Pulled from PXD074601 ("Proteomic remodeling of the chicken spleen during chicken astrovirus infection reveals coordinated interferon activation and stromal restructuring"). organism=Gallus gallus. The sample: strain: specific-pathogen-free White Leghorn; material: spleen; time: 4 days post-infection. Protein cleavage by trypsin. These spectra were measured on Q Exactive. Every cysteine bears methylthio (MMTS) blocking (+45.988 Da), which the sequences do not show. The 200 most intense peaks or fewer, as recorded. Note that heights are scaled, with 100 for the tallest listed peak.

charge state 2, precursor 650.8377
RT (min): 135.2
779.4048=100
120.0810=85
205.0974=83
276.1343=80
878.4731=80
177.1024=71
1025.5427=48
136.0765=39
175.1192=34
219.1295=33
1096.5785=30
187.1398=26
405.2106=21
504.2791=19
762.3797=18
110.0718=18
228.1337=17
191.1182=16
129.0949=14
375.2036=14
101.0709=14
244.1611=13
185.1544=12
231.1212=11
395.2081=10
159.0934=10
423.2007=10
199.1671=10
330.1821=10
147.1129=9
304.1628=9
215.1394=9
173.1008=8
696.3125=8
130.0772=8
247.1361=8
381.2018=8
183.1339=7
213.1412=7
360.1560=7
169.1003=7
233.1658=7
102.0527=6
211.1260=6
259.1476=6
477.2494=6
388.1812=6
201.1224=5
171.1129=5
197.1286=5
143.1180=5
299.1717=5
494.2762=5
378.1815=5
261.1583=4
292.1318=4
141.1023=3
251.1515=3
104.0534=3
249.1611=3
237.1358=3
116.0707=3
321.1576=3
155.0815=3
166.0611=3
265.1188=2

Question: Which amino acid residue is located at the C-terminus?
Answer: Arginine, R.

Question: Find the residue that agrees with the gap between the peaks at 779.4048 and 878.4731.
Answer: The residue matching the gap of 99.0683 is valine (V), residue mass 99.0684.

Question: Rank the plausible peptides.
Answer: GFAFVQFVTER
Estimated confidence: confident

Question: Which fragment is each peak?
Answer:
mz,ion
175.12,y1
304.16,y2
405.21,y3
504.28,y4
779.40,y6
878.47,y7
1025.54,y8
1096.58,y9
205.10,b2
276.13,b3
423.20,b4
388.18,y3-17
762.38,y6-17
381.20,y6-18^2+
177.10,a2
395.21,a4
201.12,internal-VT
228.13,internal-VQ
375.20,internal-FVQ
101.07,Imm-Q
120.08,Imm-F

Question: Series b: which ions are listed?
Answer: b2, b3 and b4.

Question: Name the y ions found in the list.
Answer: y1, y2, y3, y4, y6, y7, y8 and y9.

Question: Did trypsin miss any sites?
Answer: None were missed.

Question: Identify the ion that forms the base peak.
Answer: The m/z 779.4048 peak is y6, meaning the last 6 residues (QFVTER), charge 1+.